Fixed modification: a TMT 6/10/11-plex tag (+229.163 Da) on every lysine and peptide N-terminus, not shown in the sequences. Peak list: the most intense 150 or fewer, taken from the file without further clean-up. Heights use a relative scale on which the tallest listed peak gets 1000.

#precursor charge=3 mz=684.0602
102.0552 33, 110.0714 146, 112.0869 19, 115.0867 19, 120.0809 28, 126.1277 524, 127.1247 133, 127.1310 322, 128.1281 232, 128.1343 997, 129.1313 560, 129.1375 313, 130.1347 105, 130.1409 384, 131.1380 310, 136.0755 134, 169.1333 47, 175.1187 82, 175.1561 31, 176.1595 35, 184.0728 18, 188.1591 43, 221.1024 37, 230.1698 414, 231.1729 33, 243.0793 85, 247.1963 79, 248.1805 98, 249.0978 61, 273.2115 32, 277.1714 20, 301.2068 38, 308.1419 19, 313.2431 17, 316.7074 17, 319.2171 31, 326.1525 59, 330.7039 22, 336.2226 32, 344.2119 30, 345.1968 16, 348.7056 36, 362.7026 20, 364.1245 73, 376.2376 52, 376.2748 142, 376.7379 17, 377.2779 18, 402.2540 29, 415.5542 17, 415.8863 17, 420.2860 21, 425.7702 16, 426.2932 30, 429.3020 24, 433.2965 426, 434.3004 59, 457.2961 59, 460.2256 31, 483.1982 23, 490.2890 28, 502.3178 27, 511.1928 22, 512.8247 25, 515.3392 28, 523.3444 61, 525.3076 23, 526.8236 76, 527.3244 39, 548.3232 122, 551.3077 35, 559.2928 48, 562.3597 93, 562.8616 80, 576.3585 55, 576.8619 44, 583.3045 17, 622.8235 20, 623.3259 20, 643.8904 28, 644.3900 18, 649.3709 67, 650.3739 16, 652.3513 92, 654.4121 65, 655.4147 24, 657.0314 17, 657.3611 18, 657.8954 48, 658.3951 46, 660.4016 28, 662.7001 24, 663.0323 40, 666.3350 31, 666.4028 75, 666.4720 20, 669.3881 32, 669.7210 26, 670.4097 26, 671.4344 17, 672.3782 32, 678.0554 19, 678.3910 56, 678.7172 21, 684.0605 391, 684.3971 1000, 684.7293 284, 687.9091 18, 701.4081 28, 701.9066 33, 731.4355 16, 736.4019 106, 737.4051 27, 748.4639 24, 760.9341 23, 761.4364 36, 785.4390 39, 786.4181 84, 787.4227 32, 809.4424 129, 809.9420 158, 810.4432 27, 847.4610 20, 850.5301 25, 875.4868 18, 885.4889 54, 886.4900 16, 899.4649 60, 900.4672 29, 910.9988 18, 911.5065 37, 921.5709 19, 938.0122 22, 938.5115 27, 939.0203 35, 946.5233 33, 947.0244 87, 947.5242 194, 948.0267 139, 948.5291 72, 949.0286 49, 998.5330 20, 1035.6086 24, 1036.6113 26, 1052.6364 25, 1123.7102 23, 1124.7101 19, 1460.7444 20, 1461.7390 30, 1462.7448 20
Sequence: ATIRPVANVYSTN(deam)GK
Estimated confidence: confident, 99%
Also possible: none
Modified residues: deamidation on N13
Explained intensity: 60%
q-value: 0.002
Species: Plasmodium falciparum
Neutral mass: 2049.159 Da
Peak identities:
y1	376.2748
y2	433.2965
y3	548.3232
y4	649.3709
y5	736.4019
y6	899.4649
y7	998.5330
y14^2	875.4868
b1	301.2068
b2	402.2540
b3	515.3392
b4	671.4344
b4^2	336.2226
b8	1052.6364
b8^2	526.8236
b9^2	576.3585
b10^2	657.8954
b11^2	701.4081
b13^2	809.4424
y9-H2O^2	583.3045
b4-NH3	654.4121
b5-NH3^2	376.2376
b6-NH3	850.5301
b6-NH3^2	425.7702
b7-NH3	921.5709
b8-NH3	1035.6086
a1	273.2115
precursor-H2O^3	678.0554
precursor-NH3^3	678.3910
precursor^3	684.0605
Imm-R-NH3	112.0869
Imm-Y	136.0755
intact tag	230.1698
reporter	126.1277
reporter	127.1247
reporter	127.1310
reporter	128.1281
reporter	128.1343
reporter	129.1313
reporter	129.1375
reporter	130.1347
reporter	130.1409
reporter	131.1380
intact tag 13C	231.1729
b5-NH3^2 13C	376.7379
y1 13C	377.2779
y2 13C	434.3004
b8^2 13C	527.3244
b9^2 13C	576.8619
y4 13C	650.3739
b4-NH3 13C	655.4147
b10^2 13C	658.3951
b11^2 13C	701.9066
y5 13C	737.4051
b13^2 13C	809.9420
b13^2 13C2	810.4432
y6 13C	900.4672
b8-NH3 13C	1036.6113

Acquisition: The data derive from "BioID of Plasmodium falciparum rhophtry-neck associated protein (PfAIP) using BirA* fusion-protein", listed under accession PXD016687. Material from Plasmodium falciparum was analysed. Recorded for this sample: material: schizont-infected erythrocytes; genotype: PfAIP-2xFKBP-GFP with mCherry-FRB-BirA* ligase; extract: streptavidin enrichment of biotinylated proteins; method: TMT labelling, nanoLC-MS/MS Q Exactive Plus, positive DDA; mixed samples: rapalog-treated and untreated. The protein sample was treated with trypsin for digestion.